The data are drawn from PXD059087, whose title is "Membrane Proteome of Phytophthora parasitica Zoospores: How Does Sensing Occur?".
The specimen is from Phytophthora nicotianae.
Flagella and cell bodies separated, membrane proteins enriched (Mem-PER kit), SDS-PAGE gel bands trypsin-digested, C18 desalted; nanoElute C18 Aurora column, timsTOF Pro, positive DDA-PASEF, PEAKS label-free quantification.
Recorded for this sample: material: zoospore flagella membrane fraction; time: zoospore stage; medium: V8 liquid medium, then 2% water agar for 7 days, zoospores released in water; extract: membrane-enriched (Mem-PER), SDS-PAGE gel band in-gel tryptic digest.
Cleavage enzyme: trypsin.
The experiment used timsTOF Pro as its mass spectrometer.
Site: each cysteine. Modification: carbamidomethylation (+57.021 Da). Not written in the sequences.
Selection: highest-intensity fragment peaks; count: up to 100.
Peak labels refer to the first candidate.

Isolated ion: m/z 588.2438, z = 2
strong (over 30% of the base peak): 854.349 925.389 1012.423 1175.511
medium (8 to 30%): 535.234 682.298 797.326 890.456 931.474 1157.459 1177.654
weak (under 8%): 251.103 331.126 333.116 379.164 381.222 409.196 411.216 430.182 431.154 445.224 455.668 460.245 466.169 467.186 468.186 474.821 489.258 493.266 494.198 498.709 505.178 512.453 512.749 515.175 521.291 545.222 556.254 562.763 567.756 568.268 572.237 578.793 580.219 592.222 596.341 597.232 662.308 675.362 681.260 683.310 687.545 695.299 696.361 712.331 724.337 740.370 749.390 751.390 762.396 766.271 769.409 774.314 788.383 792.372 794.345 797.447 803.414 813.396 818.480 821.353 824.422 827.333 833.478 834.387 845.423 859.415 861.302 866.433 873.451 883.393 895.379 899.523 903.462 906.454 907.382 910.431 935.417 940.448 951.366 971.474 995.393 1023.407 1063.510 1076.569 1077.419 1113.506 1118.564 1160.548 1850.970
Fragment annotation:
- 535.234: y4
- 682.298: y5 +F
- 797.326: y6 +D
- 854.349: y7 +G
- 925.389: y8 +A
- 1012.423: y9 +S
- 251.103: b2 +YS
- 379.164: b4 +AG
- 494.198: b5 +D
- 907.382: y8-H2O
- 995.393: y9-NH3
- 331.126: internal SAGD
Ranked matches:
* YSAGDFCEAR	confident, 99%
Modifications: only the fixed ones
Precursor error: +1.5 ppm
Cleavages seen: 6 of 9
Residues the ladder does not order: C7-R10